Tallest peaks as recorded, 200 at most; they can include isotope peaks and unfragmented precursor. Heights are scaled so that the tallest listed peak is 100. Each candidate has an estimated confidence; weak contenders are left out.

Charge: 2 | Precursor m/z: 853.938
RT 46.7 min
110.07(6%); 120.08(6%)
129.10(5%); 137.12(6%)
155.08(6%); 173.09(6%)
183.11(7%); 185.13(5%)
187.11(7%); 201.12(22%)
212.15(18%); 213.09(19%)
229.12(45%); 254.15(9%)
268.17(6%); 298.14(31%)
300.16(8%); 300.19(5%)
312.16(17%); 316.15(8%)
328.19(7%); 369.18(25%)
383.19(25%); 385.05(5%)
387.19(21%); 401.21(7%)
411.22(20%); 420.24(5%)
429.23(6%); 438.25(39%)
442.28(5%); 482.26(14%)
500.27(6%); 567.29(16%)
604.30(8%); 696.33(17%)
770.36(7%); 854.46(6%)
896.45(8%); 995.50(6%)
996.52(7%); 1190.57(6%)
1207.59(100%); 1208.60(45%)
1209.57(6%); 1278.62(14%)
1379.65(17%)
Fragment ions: y2+ at 212.15, y4+ at 438.25, y5+ at 567.29, y6+ at 696.33, y8+ at 896.45, y9+ at 995.50, y11+ at 1207.59, y11++ at 604.30, y12+ at 1278.62, y13+ at 1379.65, b2+ at 229.12, b3+ at 328.19, b4+ at 429.23, b5+ at 500.27, y1-H2O+ at 137.12, y4-H2O+ at 420.24, y11-NH3+ at 1190.57, b4-H2O+ at 411.22, b5-H2O+ at 482.26, a2+ at 201.12, a3+ at 300.19, internal TA-H2O at 155.08, internal TA at 173.09, internal VS at 187.11, internal PD at 213.09, internal DVT-H2O at 298.14, internal PDV at 312.16, internal DVT at 316.15, internal APDV at 383.19, internal DVTA at 387.19, y9+ isotope at 996.52, y11+ isotope at 1208.60
Call: IDVTAPDVSIEEPEGK(+8.01)
Confidence in the match: 0.99
Modifications: a heavy SILAC label on K16; Formula: C67[13C]6H119N15[15N]2O29; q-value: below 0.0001; Protein: Neuroblast differentiation-associated protein AHNAK (AHNAK, Q09666); Observed mass: 1705.861 Da; Stretches of unproven order: I1-D2, P6-D7, S9-I10, P13-E14, G15-K16

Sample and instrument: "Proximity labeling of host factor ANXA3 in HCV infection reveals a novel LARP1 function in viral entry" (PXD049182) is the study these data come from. The sample: organism: Homo sapiens; hepatitis C virus; strain: Huh7.5; material: cell lysate streptavidin pull-down; extract: biotinylated proteins, streptavidin enrichment, in-gel trypsin digest. The sample was digested using trypsin. How were the spectra acquired? On Q Exactive, using HCD.